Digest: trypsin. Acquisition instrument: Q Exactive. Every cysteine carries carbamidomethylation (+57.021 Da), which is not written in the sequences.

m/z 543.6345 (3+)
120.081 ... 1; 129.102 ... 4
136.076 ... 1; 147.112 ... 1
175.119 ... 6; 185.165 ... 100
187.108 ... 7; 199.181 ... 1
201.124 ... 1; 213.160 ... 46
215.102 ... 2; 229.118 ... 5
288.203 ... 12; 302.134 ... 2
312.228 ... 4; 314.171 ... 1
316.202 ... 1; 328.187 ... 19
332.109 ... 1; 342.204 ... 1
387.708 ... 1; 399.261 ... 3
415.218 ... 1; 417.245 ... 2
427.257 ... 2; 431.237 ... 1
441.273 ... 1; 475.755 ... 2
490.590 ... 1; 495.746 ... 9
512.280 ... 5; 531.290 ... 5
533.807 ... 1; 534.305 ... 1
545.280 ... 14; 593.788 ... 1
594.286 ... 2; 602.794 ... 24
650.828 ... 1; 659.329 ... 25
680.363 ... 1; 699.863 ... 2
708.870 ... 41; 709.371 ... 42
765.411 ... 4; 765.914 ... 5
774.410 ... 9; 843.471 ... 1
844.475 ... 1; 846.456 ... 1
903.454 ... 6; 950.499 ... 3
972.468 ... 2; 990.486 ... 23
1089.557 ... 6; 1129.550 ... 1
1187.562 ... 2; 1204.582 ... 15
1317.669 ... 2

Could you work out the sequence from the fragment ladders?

The precursor ion at m/z 543.6345 carries charge 3+, so its neutral mass is 1627.882 Da.

y series, read from the C-terminus, starting from water plus a proton (19.018):
y1 175.119: +156.101 = R
y2 288.203: +113.084 = L/I
y3 417.245: +129.042 = E
y4 531.290: +114.045 = N
y6 774.410: +243.120 = a gap consistent with D + K, or G + W, or R + S
y7 903.454: +129.044 = E
y8 990.486: +87.032 = S
y9 1089.557: +99.071 = V
y10 1204.582: +115.025 = D
y11 1317.669: +113.087 = L/I
From the end of the y ladder to the whole peptide (MH+): 311.22 = a gap that this step does not resolve

For the b series, read from the N-terminus and start from a proton (1.007):
b2 213.160: +212.153 = a gap consistent with L/I + V
b3 312.228: +99.068 = V

Partial sequence: (212.153 Da)VLDVSE(243.120 Da)NELR. Each L may be isoleucine.

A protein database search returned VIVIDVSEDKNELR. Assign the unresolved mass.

212.153 = VI (calculated 212.152)
243.120 = DK (calculated 243.122)
The whole peptide comes to 1627.878 Da, against 1627.882 measured.

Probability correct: 0.99
Fragment matches:
175.119: y1
185.165: a2
187.108: int VS
201.124: int ID-CO
213.160: b2
215.102: int DV
229.118: int ID
288.203: y2
302.134: int DVS
312.228: b3
328.187: int VID
332.109: int SED
387.708: y6^2
415.218: int IDVS
417.245: y3
427.257: int VIDV
441.273: int IVID
495.746: y8^2
531.290: y4
545.280: y9^2
593.788: y10-H2O^2
594.286: y10-NH3^2
602.794: y10^2
650.828: y11-NH3^2
699.863: y12-H2O^2
708.870: y12^2
709.371: y12^2+i
765.411: y13^2
765.914: y13^2+i
774.410: y6
903.454: y7
972.468: y8-H2O
990.486: y8
1089.557: y9
1187.562: y10-NH3
1204.582: y10
1317.669: y11